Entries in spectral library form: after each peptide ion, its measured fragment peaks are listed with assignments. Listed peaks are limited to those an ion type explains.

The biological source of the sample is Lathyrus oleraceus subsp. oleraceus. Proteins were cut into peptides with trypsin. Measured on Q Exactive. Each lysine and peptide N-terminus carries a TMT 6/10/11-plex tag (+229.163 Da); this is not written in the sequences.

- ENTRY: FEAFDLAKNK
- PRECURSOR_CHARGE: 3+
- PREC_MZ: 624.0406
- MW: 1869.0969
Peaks
120.081 143 (imm F)
230.170 1000 (tag ion)
349.244 93 (a1)
376.276 230 (y1)
377.239 125 (b1)
478.287 54 (a2)
490.319 110 (y2)
506.281 194 (b2)
549.322 31 (a3)
577.318 107 (b3)
724.385 36 (b4)
747.436 26 (y9(2+))
839.413 375 (b5)
918.612 59 (y4)
952.496 84 (b6)
1023.532 76 (b7)
1031.699 213 (y5)
1364.832 67 (y8)
Estimated confidence: near certain, 99%

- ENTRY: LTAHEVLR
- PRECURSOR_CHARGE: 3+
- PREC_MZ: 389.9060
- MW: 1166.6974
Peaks
110.072 1000 (imm H)
158.092 71 (y1-17)
175.119 262 (y1)
201.123 44 (internal EV-28)
229.119 41 (internal EV)
230.170 496 (tag ion)
249.098 37 (internal HE-18)
267.108 49 (internal HE)
271.177 116 (y2-17)
288.203 26 (y2)
315.259 111 (a1)
326.702 35 (b4(2+))
343.253 255 (b1)
348.167 35 (internal HEV-18)
366.176 25 (internal HEV)
387.271 121 (y3)
416.307 71 (a2)
426.292 82 (b2-18)
444.302 461 (b2)
487.343 129 (a3)
497.329 24 (b3-18)
498.304 32 (y4-18)
515.339 299 (b3)
516.311 265 (y4)
653.371 165 (y5)
Estimated confidence: near certain, 99%